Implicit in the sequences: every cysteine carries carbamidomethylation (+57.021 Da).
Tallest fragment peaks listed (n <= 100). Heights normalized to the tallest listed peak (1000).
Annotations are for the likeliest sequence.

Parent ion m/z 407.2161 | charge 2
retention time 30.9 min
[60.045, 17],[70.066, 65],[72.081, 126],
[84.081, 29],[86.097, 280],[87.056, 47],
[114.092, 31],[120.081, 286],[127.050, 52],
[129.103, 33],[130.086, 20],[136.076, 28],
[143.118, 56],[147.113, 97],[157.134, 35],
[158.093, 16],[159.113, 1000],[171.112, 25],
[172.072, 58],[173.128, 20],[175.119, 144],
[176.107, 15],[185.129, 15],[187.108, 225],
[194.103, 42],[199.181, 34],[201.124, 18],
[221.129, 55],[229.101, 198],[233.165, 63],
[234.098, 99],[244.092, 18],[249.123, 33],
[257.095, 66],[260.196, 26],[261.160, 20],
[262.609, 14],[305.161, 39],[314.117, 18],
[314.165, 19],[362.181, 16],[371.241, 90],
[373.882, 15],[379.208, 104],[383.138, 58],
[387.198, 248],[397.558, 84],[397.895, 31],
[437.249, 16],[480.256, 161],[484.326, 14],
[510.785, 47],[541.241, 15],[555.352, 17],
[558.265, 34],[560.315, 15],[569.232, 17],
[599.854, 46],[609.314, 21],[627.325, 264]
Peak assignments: a(1) at 60.045 | imm. V at 72.081 | imm. F at 120.081 | y(1)-NH3 at 158.093 | a(2) at 159.113 | y(1) at 175.119 | b(2) at 187.108 | internal FT-CO at 221.129 | internal FT at 249.123 | y(2)-NH3 at 305.161 | y(5)++ at 314.165 | y(3)-NH3 at 362.181 | y(3) at 379.208 | y(4) at 480.256 | y(5)-H2O at 609.314 | y(5) at 627.325
Leading candidate: SVFTGFR, strong, 95%
Formula: C38H56N10O10 | Calculated mass: 812.4181 Da | Error: -0.5 ppm | Matched intensity: 53% | Bonds covered: 4 of 6 | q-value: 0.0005 | Neutral mass: 812.418 Da

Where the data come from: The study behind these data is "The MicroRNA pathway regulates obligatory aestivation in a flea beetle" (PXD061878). The biological material was derived from Psylliodes chrysocephalus. The sample: material: whole body, adult females (pool of 4). Peptides were generated by digestion with trypsin. Which instrument and fragmentation? Q Exactive and HCD.